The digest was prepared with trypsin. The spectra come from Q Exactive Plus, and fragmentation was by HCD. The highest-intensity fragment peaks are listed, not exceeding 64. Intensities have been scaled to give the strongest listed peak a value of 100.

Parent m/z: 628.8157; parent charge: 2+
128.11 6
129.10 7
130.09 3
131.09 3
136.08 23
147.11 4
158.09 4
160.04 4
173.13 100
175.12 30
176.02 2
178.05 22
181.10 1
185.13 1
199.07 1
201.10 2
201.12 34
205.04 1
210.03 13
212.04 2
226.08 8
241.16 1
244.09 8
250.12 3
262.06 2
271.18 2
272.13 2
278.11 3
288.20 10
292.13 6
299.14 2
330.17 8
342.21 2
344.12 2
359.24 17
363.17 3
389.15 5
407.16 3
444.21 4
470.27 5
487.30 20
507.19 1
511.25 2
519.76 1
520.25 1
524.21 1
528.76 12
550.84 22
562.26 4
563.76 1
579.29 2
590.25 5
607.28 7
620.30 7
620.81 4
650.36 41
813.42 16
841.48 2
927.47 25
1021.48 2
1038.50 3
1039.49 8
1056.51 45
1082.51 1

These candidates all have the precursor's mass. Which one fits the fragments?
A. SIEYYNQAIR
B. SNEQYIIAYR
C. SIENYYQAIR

C
Count of matched b and y ions: 10 for A, 2 for B and 14 for C.

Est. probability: 0.99
Annotation:
175.12 → y1+
288.20 → y2+
359.24 → y3+
487.30 → y4+
650.36 → y5+
813.42 → y6+
927.47 → y7+
1056.51 → y8+
528.76 → y8++
201.12 → b2+
330.17 → b3+
444.21 → b4+
607.28 → b5+
1082.51 → b9+
158.09 → y1-NH3+
271.18 → y2-NH3+
342.21 → y3-NH3+
470.27 → y4-NH3+
1038.50 → y8-H2O+
1039.49 → y8-NH3+
519.76 → y8-H2O++
520.25 → y8-NH3++
173.13 → a2+
620.30 → parent-NH3++
185.13 → internal AI
226.08 → internal EN-H2O
244.09 → internal EN
250.12 → internal NY-CO
278.11 → internal NY
292.13 → internal YQ
363.17 → internal YQA
389.15 → internal ENY-H2O
407.16 → internal ENY
136.08 → imm Y